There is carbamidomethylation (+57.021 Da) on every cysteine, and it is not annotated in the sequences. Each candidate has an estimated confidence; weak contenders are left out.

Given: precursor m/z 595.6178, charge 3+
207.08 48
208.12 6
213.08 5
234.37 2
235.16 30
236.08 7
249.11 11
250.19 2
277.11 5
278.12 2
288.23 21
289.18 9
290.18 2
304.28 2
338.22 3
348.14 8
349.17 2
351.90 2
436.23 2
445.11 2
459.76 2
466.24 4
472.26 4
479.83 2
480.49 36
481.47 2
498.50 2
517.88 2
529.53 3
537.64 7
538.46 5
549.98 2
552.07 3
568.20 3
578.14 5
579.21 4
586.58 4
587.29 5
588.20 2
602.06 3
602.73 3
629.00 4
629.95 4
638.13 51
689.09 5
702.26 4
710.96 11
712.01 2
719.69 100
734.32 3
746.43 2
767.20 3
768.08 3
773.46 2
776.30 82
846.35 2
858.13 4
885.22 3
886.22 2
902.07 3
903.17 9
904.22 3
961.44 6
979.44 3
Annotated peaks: y11 2+ at 719.69 | y12 2+ at 776.30 | y10 2+ at 638.13 | a2 at 207.08 | y7 2+ at 480.49 | b2 at 235.16 | b3 at 348.14 | y3 at 466.24 | y2 at 338.22
Call: AYLYAEDAHREQYR (99%)
Mods: none
Calculated mass: 1783.8278 Da
Precursor error: +2.1 ppm
Share of listed intensity explained: 62%
Protein: GTP pyrophosphokinase (relA, O54408)
Species: Bacillus subtilis
Precursor neutral mass: 1783.832 Da
Stretches of unproven order: A1-Y2, A5-D7, A8-E11, Y13-R14

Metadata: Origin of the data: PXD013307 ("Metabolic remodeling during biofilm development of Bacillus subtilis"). Sample origin: Bacillus subtilis subsp. subtilis NCIB 3610 = ATCC 6051 = DSM 10. Sample conditions: strain: NCIB 3610; material: pellicle biofilm cells; time: 28 h. The peptides result from digestion with trypsin. Precursors were fragmented using HCD. MS2 resolution: low (0.5 m/z tolerance).